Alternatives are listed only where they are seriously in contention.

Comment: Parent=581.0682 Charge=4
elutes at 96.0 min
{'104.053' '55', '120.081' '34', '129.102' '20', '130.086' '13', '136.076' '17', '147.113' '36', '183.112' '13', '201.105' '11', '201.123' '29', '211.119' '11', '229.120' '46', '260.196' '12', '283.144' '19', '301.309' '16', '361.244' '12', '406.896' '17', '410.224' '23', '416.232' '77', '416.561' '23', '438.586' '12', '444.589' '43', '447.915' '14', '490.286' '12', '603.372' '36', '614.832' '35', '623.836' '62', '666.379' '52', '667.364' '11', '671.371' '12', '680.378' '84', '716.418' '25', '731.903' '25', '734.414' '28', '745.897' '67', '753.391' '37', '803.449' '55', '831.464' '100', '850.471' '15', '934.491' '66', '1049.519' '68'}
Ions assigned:
147.113 y_1
260.196 y_2
361.244 y_3
490.286 y_4
603.372 y_5
734.414 y_6
831.464 y_7
416.232 y_7++
753.391 b_7
623.836 b_11++
680.378 b_12++
745.897 b_13++
129.102 y_1-H2O
130.086 y_1-NH3
211.119 b_2-NH3
614.832 b_11-H2O++
671.371 b_12-H2O++
183.112 SL-H2O internal
201.123 SL internal
229.120 DL internal
104.053 imm. M
Candidate: ARPALEDLRHSLMPMLETLK
P(correct): 0.99
Chemical formula: C101H173N29O29S2; Monoisotopic mass: 2320.2395 Da; Precursor error: +1.8 ppm; Explained intensity: 59%; Observed mass: 2320.244 Da; Residues whose order the peaks leave open: A1-D7, L8-S11

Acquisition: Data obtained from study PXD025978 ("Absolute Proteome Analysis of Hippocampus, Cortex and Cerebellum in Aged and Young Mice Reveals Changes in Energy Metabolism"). Biological source: Mus musculus. Recorded for this sample: strain: C57BL/10J; extract: SDS lysate, MED FASP LysC and trypsin digest. The proteins underwent trypsin digestion. For these measurements the instrument was Q Exactive HF and fragmentation was done by HCD.